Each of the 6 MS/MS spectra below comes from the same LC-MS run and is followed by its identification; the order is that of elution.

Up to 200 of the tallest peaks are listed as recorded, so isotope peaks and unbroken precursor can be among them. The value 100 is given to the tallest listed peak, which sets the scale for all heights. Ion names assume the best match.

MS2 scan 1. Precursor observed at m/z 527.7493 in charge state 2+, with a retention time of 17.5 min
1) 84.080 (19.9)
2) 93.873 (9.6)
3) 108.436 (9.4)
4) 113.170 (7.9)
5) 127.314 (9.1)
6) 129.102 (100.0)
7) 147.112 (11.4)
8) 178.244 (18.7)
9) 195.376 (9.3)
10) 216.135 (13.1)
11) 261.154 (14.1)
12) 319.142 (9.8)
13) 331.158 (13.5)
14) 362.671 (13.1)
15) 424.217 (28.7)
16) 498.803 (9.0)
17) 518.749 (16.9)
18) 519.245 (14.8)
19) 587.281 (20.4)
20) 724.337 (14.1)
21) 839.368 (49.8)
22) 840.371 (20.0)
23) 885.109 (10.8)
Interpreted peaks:
147.112: y1
261.154: y3
424.217: y4
587.281: y5
724.337: y6
362.671: y6^2
839.368: y7
216.135: b2
331.158: b3
129.102: y1-H2O
518.749: precursor-H2O^2
84.080: Imm-K-NH3
840.371: y7 isotope
Top candidate: SKDHYYGGK 0.99

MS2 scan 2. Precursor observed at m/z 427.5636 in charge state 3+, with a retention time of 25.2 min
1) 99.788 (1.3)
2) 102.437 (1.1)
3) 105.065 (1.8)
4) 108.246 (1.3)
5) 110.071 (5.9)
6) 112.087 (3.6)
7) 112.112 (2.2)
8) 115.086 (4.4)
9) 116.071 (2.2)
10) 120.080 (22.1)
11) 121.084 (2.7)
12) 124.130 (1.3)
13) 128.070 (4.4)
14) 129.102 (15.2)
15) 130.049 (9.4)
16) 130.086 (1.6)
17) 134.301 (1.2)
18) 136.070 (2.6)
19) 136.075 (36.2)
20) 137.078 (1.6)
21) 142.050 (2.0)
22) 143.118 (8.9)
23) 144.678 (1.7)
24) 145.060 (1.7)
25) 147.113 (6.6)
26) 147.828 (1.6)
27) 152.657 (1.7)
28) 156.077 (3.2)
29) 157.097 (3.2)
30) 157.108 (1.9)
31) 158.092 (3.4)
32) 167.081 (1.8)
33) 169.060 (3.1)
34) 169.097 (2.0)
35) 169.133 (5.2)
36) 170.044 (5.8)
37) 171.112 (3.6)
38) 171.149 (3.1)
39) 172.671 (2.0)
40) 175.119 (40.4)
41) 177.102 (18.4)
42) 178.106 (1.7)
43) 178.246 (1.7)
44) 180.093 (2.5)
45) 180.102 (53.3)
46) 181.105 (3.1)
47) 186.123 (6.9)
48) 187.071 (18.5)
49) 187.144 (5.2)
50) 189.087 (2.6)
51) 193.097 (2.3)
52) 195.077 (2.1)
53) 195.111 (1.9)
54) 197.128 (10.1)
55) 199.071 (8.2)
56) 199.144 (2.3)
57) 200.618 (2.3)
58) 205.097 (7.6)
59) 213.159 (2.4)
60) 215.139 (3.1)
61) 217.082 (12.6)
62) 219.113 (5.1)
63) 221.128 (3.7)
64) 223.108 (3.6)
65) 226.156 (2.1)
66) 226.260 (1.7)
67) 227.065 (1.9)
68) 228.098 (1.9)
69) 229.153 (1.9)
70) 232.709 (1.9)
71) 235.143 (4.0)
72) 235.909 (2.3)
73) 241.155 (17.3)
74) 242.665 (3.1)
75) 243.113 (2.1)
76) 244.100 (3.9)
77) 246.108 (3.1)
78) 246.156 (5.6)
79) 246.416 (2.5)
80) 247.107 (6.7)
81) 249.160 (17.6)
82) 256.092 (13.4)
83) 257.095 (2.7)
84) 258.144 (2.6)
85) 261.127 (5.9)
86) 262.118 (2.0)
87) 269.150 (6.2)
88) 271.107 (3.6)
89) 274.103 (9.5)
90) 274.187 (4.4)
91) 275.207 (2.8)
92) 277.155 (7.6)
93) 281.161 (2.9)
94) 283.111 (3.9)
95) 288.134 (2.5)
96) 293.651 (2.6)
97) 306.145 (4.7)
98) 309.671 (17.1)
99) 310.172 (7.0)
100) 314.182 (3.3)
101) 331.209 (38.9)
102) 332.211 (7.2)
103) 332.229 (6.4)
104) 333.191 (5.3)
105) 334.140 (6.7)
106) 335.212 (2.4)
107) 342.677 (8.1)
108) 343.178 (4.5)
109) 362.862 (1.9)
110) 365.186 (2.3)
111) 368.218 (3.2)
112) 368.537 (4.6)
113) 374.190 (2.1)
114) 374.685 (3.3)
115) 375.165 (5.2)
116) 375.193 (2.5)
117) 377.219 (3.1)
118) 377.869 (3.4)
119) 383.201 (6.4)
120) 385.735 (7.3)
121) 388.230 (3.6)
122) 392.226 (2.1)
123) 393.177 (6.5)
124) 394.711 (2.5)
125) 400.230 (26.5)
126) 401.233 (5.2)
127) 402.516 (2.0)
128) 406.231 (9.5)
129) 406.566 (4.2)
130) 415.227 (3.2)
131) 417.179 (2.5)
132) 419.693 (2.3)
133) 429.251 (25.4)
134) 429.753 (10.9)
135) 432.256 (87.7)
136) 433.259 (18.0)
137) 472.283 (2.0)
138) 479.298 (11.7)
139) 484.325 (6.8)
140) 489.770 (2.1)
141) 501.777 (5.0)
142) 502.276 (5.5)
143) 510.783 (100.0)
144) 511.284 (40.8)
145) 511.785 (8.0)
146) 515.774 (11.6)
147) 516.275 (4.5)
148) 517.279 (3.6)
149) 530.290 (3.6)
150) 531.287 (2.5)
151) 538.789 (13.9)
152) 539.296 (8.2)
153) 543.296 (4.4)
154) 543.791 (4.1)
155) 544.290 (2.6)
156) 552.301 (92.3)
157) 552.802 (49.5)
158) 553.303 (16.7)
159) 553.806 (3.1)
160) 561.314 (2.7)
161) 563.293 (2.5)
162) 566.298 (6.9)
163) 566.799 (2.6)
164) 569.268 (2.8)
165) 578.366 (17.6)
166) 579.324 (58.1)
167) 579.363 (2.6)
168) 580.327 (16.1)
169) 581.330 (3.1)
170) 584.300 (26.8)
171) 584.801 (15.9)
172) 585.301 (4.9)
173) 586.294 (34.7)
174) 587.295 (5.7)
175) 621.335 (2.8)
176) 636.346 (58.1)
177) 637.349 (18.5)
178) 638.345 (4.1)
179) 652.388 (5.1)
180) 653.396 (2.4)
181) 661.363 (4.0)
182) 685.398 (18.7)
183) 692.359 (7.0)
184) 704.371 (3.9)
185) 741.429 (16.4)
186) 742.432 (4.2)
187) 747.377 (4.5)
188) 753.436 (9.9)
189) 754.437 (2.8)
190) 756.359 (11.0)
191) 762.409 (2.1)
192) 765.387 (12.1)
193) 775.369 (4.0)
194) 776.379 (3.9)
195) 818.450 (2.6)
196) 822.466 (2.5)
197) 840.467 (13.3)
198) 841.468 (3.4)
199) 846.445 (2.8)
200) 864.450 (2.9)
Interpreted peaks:
175.119: y1
246.156: y2
400.230: y4
200.618: y4^2
335.212: y6^2
385.735: y7^2
429.251: y8^2
510.783: y9^2
584.300: y10^2
261.127: b2
157.108: y1-H2O
158.092: y1-NH3
383.201: y4-NH3
652.388: y6-NH3
753.436: y7-NH3
377.219: y7-NH3^2
840.467: y8-NH3
501.777: y9-H2O^2
552.301: y10-CH4SO^2
197.128: b2-CH4SO
243.113: b2-H2O
406.231: precursor-CH4SO^3
112.087: Imm-R-NH3
136.075: Imm-Y
137.078: Imm-Y isotope
401.233: y4 isotope
406.566: precursor-CH4SO^3 isotope
429.753: y8^2 isotope
502.276: y9-H2O^2 isotope
511.284: y9^2 isotope
511.785: y9^2 2nd isotope
552.802: y10-CH4SO^2 isotope
553.303: y10-CH4SO^2 2nd isotope
553.806: y10-CH4SO^2 3rd isotope
584.801: y10^2 isotope
585.301: y10^2 2nd isotope
653.396: y6-NH3 isotope
754.437: y7-NH3 isotope
841.468: y8-NH3 isotope
Top candidate: IM(ox)YSTLRPGAR 0.99
Another precursor seems to contribute: SEGFTGVR, 2+, precursor 426.71. Ions: b2 217.082, b3 274.103, y2 274.187, y3 331.209, y4 432.256, y5 579.324, y6 636.346, y7 765.387

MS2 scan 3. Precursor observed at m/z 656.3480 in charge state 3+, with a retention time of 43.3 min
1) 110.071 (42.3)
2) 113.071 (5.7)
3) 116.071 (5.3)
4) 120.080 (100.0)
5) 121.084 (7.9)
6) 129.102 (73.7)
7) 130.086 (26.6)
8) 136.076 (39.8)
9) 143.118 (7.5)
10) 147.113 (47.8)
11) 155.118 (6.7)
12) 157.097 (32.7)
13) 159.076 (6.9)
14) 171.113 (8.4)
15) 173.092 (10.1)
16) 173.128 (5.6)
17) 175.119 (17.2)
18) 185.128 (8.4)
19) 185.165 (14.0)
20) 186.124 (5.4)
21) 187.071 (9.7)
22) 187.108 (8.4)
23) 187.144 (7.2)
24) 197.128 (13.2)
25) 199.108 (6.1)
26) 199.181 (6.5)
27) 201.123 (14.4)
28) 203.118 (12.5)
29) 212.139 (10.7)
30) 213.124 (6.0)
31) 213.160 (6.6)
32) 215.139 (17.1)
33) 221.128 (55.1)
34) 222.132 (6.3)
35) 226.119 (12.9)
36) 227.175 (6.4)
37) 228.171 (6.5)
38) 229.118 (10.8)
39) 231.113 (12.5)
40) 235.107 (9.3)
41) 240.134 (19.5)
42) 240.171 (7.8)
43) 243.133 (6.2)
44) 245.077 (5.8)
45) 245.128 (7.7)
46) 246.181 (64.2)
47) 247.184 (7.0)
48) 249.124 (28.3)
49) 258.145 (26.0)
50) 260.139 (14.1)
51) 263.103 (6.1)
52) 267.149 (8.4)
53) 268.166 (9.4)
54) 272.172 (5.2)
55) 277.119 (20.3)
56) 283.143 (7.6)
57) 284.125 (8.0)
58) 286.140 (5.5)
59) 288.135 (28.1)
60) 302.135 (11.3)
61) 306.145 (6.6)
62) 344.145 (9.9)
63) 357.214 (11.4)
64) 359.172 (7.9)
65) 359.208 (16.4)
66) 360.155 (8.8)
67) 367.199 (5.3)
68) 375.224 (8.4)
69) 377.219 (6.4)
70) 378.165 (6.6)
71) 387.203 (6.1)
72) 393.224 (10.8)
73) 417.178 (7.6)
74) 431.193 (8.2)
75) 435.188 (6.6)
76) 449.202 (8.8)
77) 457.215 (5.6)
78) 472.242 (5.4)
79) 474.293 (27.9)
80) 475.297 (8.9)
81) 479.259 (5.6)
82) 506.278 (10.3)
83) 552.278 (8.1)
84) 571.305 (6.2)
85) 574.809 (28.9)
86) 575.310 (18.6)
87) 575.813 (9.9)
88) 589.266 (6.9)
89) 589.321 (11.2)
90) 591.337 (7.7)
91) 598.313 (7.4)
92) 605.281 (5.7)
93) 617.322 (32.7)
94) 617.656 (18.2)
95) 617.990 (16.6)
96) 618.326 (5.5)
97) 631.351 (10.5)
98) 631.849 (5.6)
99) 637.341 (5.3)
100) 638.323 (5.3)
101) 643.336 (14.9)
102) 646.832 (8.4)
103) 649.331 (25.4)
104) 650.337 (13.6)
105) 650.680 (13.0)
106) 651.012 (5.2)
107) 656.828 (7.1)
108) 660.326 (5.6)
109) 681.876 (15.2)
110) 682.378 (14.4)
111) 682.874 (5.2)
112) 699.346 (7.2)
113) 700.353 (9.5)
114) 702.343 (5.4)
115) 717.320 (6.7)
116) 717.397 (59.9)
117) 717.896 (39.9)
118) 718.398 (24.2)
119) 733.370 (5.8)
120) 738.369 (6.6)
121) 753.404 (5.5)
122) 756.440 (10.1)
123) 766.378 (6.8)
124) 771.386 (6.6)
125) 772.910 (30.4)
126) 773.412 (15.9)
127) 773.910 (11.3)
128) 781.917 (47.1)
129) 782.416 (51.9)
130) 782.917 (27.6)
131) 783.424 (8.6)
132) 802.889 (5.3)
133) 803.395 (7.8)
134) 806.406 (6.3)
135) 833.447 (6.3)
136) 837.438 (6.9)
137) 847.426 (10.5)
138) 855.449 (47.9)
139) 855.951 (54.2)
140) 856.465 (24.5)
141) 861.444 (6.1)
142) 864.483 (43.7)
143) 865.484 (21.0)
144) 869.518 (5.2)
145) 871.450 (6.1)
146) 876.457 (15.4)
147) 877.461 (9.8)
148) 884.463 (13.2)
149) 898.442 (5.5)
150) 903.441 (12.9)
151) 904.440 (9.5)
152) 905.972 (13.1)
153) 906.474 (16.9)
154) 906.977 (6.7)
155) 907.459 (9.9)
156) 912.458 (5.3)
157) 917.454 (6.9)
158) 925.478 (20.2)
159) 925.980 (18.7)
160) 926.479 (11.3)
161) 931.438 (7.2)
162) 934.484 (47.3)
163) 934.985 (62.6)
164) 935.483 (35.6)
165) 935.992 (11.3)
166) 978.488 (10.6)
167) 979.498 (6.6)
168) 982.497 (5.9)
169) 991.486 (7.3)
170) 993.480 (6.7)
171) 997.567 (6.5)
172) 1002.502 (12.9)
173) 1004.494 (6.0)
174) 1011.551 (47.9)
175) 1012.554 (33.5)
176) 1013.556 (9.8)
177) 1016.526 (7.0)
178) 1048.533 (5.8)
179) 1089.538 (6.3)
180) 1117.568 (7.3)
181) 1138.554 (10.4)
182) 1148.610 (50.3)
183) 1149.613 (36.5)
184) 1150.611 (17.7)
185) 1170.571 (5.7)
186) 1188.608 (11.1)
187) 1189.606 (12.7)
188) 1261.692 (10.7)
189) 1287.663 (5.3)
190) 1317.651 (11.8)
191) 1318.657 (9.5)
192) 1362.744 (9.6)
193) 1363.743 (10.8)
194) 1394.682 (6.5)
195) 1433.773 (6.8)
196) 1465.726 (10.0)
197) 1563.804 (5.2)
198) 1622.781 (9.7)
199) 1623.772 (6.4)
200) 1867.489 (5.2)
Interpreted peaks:
147.113: y1
246.181: y2
375.224: y3
474.293: y4
589.321: y5
359.208: y6^2
864.483: y7
1011.551: y8
506.278: y8^2
1148.610: y9
574.809: y9^2
1261.692: y10
631.351: y10^2
1362.744: y11
681.876: y11^2
1433.773: y12
717.397: y12^2
781.917: y13^2
855.449: y14^2
905.972: y15^2
934.484: y16^2
157.097: b2
258.145: b3
552.278: b10^2
130.086: y1-NH3
228.171: y2-H2O
357.214: y3-H2O
571.305: y5-H2O
772.910: y13-H2O^2
925.478: y16-H2O^2
240.134: b3-H2O
387.203: b4-H2O
738.369: b13-H2O^2
129.102: a2
159.076: int GT
173.092: int AT
187.144: int TI-CO
197.128: int TI-H2O
201.123: int VE-CO
215.139: int TI
221.128: int TF-CO
229.118: int VE
231.113: int TF-H2O
249.124: int TF
277.119: int FE
284.125: int EAT-H2O
288.135: int GTF-H2O
302.135: int EAT
306.145: int GTF
344.145: int DVE
360.155: int TFE-H2O
378.165: int TFE
435.188: int GTFE
449.202: int TFEA
472.242: int KDVE
110.071: Imm-H
120.080: Imm-F
121.084: Imm-F isotope
222.132: int TF-CO isotope
247.184: y2 isotope
475.297: y4 isotope
575.310: y9^2 isotope
575.813: y9^2 2nd isotope
631.849: y10^2 isotope
682.378: y11^2 isotope
682.874: y11^2 2nd isotope
717.896: y12^2 isotope
718.398: y12^2 2nd isotope
773.412: y13-H2O^2 isotope
773.910: y13-H2O^2 2nd isotope
782.416: y13^2 isotope
782.917: y13^2 2nd isotope
783.424: y13^2 3rd isotope
855.951: y14^2 isotope
865.484: y7 isotope
906.474: y15^2 isotope
906.977: y15^2 2nd isotope
925.980: y16-H2O^2 isotope
926.479: y16-H2O^2 2nd isotope
934.985: y16^2 isotope
935.483: y16^2 2nd isotope
935.992: y16^2 3rd isotope
1012.554: y8 isotope
1013.556: y8 2nd isotope
1149.613: y9 isotope
1150.611: y9 2nd isotope
1363.743: y11 isotope
Top candidate: VGTFEATIHFFKDVEVK 0.99

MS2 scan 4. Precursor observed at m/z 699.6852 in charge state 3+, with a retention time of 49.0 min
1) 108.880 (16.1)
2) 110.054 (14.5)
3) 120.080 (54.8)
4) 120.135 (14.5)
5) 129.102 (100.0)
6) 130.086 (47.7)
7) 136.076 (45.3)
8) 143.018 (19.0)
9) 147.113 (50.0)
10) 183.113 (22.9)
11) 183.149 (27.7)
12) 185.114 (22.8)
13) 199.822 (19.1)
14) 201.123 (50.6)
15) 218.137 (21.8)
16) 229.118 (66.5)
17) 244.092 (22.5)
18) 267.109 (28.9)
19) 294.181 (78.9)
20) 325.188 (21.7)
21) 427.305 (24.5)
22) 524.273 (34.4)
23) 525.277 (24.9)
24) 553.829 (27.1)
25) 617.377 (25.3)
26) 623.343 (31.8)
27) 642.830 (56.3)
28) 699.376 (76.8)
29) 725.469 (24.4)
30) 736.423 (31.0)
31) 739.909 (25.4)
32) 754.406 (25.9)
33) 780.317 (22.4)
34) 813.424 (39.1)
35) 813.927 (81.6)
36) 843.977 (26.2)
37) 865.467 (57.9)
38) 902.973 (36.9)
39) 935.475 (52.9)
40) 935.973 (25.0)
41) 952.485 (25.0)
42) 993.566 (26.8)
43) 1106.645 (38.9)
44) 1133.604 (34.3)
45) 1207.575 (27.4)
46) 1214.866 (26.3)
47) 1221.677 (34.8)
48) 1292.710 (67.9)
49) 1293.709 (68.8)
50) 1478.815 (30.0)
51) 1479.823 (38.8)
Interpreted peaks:
147.113: y1
294.181: y2
524.273: y4
623.343: y5
736.423: y6
865.467: y7
993.566: y8
1106.645: y9
553.829: y9^2
1221.677: y10
1292.710: y11
1478.815: y13
739.909: y13^2
813.424: y14^2
229.118: b2
129.102: y1-H2O
130.086: y1-NH3
201.123: a2
244.092: int NE
120.080: Imm-F
525.277: y4 isotope
1293.709: y11 isotope
1479.823: y13 isotope
Top candidate: LDNEM(ox)SVADLKELVTEFK 0.99

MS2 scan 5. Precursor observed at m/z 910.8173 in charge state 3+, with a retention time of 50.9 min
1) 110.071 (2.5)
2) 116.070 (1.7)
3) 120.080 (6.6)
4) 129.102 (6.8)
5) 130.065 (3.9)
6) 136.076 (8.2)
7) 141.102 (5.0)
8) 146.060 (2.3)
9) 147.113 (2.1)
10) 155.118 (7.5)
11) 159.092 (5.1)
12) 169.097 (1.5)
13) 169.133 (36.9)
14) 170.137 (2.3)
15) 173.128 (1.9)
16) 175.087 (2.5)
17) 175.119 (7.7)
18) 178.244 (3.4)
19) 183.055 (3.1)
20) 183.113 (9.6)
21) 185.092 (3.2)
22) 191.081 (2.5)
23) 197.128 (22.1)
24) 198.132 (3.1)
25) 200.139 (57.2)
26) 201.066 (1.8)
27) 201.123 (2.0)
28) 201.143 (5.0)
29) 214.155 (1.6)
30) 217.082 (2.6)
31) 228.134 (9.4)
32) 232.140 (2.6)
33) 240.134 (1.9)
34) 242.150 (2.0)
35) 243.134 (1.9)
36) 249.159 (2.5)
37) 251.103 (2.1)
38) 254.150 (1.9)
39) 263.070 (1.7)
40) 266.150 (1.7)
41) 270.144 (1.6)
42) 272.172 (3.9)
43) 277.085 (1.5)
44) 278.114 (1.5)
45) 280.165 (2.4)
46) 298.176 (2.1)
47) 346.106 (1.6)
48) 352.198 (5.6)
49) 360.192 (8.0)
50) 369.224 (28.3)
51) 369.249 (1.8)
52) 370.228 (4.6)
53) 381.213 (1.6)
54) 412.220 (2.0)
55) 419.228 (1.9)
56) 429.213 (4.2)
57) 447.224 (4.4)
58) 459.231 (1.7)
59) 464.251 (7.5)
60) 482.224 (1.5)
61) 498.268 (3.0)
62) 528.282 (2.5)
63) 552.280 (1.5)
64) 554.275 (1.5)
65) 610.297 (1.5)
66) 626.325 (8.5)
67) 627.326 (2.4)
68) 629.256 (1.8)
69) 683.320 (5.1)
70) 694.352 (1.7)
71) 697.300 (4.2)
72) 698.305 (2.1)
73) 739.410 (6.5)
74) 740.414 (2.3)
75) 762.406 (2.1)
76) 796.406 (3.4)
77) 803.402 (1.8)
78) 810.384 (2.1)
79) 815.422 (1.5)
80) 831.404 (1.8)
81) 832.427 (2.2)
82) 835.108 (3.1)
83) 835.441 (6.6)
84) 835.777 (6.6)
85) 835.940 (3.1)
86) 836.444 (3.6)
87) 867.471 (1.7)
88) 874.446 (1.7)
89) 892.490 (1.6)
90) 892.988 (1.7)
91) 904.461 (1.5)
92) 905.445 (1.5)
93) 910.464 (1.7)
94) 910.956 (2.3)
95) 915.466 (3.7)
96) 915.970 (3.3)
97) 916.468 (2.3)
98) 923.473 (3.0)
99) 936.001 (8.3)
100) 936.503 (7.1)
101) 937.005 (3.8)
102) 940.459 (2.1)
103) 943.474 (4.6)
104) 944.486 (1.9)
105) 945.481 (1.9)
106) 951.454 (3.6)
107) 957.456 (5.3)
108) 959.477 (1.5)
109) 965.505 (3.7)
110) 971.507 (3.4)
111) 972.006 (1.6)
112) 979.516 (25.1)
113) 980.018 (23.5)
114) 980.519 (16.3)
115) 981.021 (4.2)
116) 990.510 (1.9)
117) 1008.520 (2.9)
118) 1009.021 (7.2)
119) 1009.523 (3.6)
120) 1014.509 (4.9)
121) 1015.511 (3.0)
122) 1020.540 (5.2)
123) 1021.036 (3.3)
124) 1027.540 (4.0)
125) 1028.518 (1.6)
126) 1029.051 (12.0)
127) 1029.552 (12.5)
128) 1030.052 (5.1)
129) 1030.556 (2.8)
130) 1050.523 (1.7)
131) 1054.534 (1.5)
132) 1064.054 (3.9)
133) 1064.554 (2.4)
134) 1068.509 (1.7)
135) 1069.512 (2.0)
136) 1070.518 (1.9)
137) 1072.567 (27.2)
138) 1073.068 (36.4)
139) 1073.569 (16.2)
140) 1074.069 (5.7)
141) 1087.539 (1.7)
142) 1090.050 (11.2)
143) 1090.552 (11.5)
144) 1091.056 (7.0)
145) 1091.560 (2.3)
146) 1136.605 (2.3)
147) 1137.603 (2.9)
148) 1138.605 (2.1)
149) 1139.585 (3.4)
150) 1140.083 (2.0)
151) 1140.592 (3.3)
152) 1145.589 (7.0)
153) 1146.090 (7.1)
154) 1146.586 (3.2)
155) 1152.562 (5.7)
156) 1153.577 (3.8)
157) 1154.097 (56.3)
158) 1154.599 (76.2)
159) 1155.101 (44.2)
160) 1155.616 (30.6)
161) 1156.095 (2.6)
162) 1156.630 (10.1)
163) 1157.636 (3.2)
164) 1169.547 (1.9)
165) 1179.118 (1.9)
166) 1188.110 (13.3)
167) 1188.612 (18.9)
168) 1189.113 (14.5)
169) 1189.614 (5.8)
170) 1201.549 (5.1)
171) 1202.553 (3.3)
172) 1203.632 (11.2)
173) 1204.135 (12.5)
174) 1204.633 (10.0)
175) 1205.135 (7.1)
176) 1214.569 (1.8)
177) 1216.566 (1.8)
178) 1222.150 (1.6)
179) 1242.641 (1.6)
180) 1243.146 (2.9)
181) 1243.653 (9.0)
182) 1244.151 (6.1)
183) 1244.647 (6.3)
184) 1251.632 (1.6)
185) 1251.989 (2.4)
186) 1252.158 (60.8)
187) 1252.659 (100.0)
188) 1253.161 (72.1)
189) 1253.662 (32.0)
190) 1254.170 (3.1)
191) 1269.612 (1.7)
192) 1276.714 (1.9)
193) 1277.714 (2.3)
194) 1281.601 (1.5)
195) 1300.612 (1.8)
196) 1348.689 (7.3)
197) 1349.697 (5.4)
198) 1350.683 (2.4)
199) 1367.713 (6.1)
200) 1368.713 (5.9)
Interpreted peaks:
147.113: y1
464.251: y4
1367.713: y11
762.406: y12^2
892.490: y14^2
936.001: y15^2
979.516: y16^2
1029.051: y17^2
1072.567: y18^2
1154.097: y19^2
1203.632: y20^2
1252.158: y21^2
835.108: y21^3
228.134: b2
129.102: y1-H2O
447.224: y4-NH3
1350.683: y11-NH3
1020.540: y17-NH3^2
1064.054: y18-NH3^2
1145.589: y19-NH3^2
1243.146: y21-H2O^2
1243.653: y21-NH3^2
200.139: a2
169.133: int PV-CO
173.128: int SI-CO
183.113: int SI-H2O
197.128: int PV
201.123: int SI
214.155: int QI-CO
242.150: int QI
251.103: int YS
360.192: int PVY
120.080: Imm-F
136.076: Imm-Y
170.137: int PV-CO isotope
198.132: int PV isotope
201.143: a2 isotope
835.441: y21^3 isotope
835.777: y21^3 2nd isotope
892.988: y14^2 isotope
936.503: y15^2 isotope
937.005: y15^2 2nd isotope
980.018: y16^2 isotope
980.519: y16^2 2nd isotope
981.021: y16^2 3rd isotope
1021.036: y17-NH3^2 isotope
1029.552: y17^2 isotope
1030.052: y17^2 2nd isotope
1030.556: y17^2 3rd isotope
1064.554: y18-NH3^2 isotope
1073.068: y18^2 isotope
1073.569: y18^2 2nd isotope
1074.069: y18^2 3rd isotope
1146.090: y19-NH3^2 isotope
1146.586: y19-NH3^2 2nd isotope
1154.599: y19^2 isotope
1155.101: y19^2 2nd isotope
1204.135: y20^2 isotope
1204.633: y20^2 2nd isotope
1205.135: y20^2 3rd isotope
1244.151: y21-NH3^2 isotope
1244.647: y21-NH3^2 2nd isotope
1252.659: y21^2 isotope
1253.161: y21^2 2nd isotope
1253.662: y21^2 3rd isotope
1368.713: y11 isotope
Top candidate: NIPVYSVSSIFRPDQIFFRPYGK 0.99

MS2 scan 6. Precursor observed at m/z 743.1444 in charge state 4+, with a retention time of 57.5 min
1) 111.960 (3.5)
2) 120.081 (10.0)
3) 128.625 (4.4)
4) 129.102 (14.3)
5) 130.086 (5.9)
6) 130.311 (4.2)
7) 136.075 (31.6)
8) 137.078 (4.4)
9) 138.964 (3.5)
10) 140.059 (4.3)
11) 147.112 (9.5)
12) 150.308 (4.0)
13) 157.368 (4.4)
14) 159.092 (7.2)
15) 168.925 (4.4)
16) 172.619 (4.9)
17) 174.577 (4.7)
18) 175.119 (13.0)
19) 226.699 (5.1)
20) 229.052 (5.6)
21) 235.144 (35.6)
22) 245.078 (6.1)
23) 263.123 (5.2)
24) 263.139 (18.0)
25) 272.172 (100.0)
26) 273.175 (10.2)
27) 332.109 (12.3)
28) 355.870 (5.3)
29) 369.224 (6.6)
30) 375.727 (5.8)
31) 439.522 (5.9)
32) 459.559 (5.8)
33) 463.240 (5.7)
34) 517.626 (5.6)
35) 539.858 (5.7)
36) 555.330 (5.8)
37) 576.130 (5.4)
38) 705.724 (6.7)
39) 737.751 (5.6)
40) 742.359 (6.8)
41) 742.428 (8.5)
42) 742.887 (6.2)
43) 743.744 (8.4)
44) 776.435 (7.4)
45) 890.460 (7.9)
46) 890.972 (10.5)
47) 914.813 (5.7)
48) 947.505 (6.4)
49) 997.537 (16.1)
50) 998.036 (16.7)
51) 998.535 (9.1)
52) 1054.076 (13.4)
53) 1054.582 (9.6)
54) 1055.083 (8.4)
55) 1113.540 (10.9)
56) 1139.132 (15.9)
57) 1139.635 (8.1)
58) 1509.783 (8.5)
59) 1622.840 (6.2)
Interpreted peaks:
175.119: y1
272.172: y2
517.626: y13^3
997.537: y17^2
1054.076: y18^2
1139.132: y20^2
263.139: b2
235.144: a2
245.078: int DE
332.109: int SDE
136.075: Imm-Y
137.078: Imm-Y isotope
273.175: y2 isotope
998.036: y17^2 isotope
998.535: y17^2 2nd isotope
1054.582: y18^2 isotope
1055.083: y18^2 2nd isotope
1139.635: y20^2 isotope
Top candidate: YVSDEVGLLTLNDILQELEKPGRDPR 0.90

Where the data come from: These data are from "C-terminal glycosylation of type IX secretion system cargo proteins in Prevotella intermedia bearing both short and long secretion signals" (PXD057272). This one is from Prevotella intermedia ATCC 25611 = DSM 20706. Recorded for this sample: strain: ATCC 25611; medium: brain-heart infusion and tryptic soy broth with hemin, vitamin K and cysteine; time: 24 h growth. Enzyme used for proteolysis: trypsin. For these measurements the instrument was Orbitrap Fusion Lumos.